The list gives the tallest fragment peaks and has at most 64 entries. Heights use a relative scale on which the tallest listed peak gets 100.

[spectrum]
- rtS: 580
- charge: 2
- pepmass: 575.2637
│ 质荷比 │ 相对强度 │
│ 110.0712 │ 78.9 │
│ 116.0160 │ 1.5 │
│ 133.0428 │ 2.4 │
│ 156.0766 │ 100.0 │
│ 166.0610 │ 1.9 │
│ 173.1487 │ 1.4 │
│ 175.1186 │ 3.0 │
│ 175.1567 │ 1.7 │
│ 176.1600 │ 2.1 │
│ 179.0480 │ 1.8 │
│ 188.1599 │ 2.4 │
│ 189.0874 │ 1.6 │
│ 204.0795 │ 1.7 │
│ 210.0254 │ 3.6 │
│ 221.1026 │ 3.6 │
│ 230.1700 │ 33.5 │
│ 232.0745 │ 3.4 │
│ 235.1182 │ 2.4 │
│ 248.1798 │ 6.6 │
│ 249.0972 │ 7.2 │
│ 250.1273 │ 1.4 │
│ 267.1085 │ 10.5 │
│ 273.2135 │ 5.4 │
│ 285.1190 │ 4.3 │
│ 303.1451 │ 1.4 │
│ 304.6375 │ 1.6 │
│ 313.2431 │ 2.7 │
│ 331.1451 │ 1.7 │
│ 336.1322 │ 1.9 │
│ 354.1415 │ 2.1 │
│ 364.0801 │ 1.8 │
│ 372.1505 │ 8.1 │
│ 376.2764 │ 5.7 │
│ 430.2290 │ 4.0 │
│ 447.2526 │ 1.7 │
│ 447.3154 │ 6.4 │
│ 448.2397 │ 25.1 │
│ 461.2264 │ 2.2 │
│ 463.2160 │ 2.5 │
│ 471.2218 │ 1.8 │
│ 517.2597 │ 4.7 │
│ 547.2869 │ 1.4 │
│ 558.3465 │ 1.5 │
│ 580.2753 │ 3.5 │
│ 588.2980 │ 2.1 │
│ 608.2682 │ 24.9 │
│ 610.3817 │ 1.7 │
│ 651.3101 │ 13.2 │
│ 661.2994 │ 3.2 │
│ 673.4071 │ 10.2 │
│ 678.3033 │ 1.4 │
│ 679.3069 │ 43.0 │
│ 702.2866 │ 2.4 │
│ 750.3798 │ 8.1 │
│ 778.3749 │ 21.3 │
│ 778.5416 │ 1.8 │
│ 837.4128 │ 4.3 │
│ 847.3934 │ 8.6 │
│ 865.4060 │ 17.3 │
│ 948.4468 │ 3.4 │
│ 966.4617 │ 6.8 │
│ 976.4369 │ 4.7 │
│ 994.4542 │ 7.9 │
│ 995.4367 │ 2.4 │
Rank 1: no peptide assigned
Observed mass: 1148.513 Da

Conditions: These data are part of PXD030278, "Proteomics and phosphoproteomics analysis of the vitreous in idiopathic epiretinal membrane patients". The sample is from Homo sapiens. The sample: material: vitreous humor. Protease for the digest: trypsin. For these measurements the instrument was Orbitrap Exploris 480 and fragmentation was done by HCD.